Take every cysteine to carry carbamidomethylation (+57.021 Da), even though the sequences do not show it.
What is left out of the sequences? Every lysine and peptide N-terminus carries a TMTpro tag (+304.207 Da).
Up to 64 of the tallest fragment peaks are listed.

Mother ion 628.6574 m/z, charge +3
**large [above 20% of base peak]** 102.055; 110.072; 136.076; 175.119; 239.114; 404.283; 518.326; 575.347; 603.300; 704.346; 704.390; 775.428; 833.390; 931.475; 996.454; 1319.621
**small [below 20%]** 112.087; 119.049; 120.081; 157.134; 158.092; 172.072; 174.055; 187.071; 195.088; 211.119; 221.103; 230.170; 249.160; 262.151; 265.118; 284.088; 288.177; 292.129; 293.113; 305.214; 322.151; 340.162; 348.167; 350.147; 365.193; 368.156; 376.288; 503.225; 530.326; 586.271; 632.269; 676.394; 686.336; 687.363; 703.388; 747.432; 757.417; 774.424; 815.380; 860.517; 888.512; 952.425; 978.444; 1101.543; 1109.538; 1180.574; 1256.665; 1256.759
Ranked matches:
  VNGEAIYETHTW(kyn)R [90%]
Modifications: oxidation to kynurenine on W12; Elemental formula: C77[13C]7H127N21[15N]2O26; Theoretical neutral mass: 1882.9498 Da; Share of listed intensity explained: 86%; Backbone bonds with an ion: 11 of 12; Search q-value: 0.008; Source protein: Plasma alpha-L-fucosidase (FUCA2, Q9BTY2); Position in protein: 362-374; Species: Homo sapiens; Measured neutral mass: 1882.950 Da; Residues whose order the peaks leave open: H10-T11
Fragment matches:
mz,ion
102.055,imm E
110.072,imm H
112.087,imm R-NH3
136.076,imm Y
158.092,y1-NH3
172.072,NG internal
175.119,y1
187.071,GE internal
211.119,TH-CO internal
221.103,TH-H2O internal
239.114,TH internal
265.118,YE-CO internal
292.129,TW(kyn) internal
293.113,YE internal
305.214,whole tag
322.151,THT-H2O internal
340.162,THT internal
348.167,y2-NH3
350.147,ETH-H2O internal
365.193,y2
368.156,ETH internal
376.288,a1
404.283,b1
518.326,b2
575.347,b3
586.271,y4-NH3
603.300,y4
676.394,a4
686.336,y5-H2O
687.363,b4-NH3
704.346,y5
704.390,b4
747.432,a5
757.417,b5-H2O
775.428,b5
815.380,y6-H2O
833.390,y6
860.517,a6
888.512,b6
978.444,y7-H2O
996.454,y7
1109.538,y8
1180.574,y9

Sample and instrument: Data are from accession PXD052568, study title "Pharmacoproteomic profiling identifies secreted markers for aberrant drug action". Derived from Homo sapiens. Recorded for this sample: strain: HepaRG. Digestion: trypsin.